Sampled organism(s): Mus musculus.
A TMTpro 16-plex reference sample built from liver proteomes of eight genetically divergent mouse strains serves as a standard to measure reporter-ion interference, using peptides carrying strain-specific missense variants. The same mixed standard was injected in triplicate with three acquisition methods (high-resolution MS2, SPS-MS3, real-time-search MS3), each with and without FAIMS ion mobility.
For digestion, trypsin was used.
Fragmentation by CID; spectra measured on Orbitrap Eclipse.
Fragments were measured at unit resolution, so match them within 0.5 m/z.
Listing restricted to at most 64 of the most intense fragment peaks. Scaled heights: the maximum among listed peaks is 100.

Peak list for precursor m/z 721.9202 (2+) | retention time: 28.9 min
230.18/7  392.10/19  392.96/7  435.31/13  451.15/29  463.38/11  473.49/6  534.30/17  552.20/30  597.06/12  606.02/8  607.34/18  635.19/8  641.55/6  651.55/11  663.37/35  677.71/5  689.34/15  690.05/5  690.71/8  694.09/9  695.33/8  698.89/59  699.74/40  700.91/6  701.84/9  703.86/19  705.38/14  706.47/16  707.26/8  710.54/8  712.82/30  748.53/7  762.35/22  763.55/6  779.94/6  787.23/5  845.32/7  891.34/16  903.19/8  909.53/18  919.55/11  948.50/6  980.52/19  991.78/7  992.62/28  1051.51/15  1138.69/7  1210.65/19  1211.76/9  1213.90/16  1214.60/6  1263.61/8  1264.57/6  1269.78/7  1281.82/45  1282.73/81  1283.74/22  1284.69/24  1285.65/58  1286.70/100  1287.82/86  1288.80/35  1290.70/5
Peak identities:
y1 451.15
y2 552.20
y3 651.55
y5 909.53
y6 980.52
y7 1051.51
b1 392.10
b2 463.38
b3 534.30
b4 663.37
b6 891.34
b7 992.62
y4-H2O 762.35
a2 435.31
prec-H2O 2+ 712.82
b1 13C 392.96
Matches:
  [+304.2071]-SAAET[+27.9949]VTK[+304.2071] (90%)
Modified residues: a TMTpro tag on the N-terminus, formylation on T5 and a TMTpro tag on K8
Elemental formula: C50[13C]14H109N11[15N]4O21
Calculated mass: 1441.8274 Da
Matched intensity: 26%
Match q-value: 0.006
Precursor neutral mass: 1441.826 Da